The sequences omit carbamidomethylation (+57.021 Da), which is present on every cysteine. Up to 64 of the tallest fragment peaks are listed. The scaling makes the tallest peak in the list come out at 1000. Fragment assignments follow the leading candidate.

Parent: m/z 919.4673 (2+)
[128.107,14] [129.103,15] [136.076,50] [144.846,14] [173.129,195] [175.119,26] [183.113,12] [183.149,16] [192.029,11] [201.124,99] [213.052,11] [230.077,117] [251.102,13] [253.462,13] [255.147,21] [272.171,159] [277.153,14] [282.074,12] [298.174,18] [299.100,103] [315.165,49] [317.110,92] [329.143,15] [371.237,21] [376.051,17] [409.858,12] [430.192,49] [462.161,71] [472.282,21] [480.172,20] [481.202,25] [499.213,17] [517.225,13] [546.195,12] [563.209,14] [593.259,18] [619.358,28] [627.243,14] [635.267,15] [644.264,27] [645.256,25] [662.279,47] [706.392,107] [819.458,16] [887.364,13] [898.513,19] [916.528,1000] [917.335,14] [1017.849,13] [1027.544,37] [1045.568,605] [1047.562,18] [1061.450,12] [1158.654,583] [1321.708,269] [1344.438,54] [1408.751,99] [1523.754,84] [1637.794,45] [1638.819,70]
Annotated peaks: 175.119 = y1, 272.171 = y2, 371.237 = y3, 472.282 = y4, 619.358 = y5, 706.392 = y6, 819.458 = y7, 916.528 = y8, 1045.568 = y9, 1158.654 = y10, 1321.708 = y11, 1408.751 = y12, 1523.754 = y13, 1637.794 = y14, 201.124 = b2, 315.165 = b3, 430.192 = b4, 517.225 = b5, 255.147 = y2-NH3, 898.513 = y8-H2O, 1027.544 = y9-H2O, 183.113 = b2-H2O, 499.213 = b5-H2O, 662.279 = b6-H2O, 173.129 = a2, 230.077 = int. ND, 251.102 = int. SY, 277.153 = int. YI, 298.174 = int. PIS, 299.100 = int. NDS-H2O, 317.110 = int. NDS, 329.143 = int. VND, 480.172 = int. NDSY, 136.076 = imm Y
Proposed peptide: TVNDSYIEPISFTVPR - secure, 99%
Mods: none; Chemical formula: C83H128N20O27; Mass error: -3.1 ppm; Matched intensity: 88%; Cleavages seen: 14 of 15; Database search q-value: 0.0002; Order not shown by the fragments: T1-V2

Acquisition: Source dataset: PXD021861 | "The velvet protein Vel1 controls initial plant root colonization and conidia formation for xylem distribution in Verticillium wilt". This one is from Verticillium dahliae JR2. Sample details: strain: JR2; material: mycelium; medium: potato dextrose medium; time: 72 h growth; extract: GFP-Trap affinity pull-down. Protein digestion was performed with trypsin. Instrument used: Q Exactive HF. Fragments with a clear isotope pattern were recalculated as singly charged ions.